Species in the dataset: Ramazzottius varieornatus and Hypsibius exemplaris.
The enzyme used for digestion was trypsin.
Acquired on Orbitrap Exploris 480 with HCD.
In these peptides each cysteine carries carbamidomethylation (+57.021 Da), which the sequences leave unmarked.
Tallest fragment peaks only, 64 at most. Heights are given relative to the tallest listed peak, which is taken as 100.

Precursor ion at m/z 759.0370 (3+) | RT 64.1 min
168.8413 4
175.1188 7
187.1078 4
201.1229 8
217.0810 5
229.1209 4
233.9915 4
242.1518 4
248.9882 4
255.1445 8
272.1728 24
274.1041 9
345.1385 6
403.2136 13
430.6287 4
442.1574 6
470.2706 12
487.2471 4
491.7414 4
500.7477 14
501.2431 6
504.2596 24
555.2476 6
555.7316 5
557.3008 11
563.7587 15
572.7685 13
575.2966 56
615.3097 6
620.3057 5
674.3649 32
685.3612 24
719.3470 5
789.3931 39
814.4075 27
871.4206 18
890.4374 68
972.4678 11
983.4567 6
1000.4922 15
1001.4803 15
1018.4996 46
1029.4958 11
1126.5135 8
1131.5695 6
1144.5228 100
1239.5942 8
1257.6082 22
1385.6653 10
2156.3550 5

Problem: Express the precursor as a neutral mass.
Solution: 2274.089 Da; that is (m/z − 1.00728) times 3.

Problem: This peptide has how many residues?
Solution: 21 residues long.

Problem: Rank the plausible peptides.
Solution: ARELSQEGTGDIQTDVATMPR, probability 99%

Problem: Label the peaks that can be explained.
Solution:
* 175.1188 = y1
* 272.1728 = y2
* 403.2136 = y3
* 504.2596 = y4
* 575.2966 = y5
* 674.3649 = y6
* 789.3931 = y7
* 890.4374 = y8
* 1018.4996 = y9
* 1131.5695 = y10
* 470.2706 = b4
* 557.3008 = b5
* 685.3612 = b6
* 814.4075 = b7
* 871.4206 = b8
* 972.4678 = b9
* 1029.4958 = b10
* 1144.5228 = b11
* 572.7685 = b11^2+
* 1257.6082 = b12
* 1385.6653 = b13
* 255.1445 = y2-NH3
* 1000.4922 = y9-H2O
* 1001.4803 = y9-NH3
* 500.7477 = y9-H2O^2+
* 501.2431 = y9-NH3^2+
* 1126.5135 = b11-H2O
* 563.7587 = b11-H2O^2+
* 1239.5942 = b12-H2O
* 620.3057 = b12-H2O^2+
* 201.1229 = int. LS
* 217.0810 = int. TD
* 242.1518 = int. IQ
* 274.1041 = int. TGD
* 345.1385 = int. SQE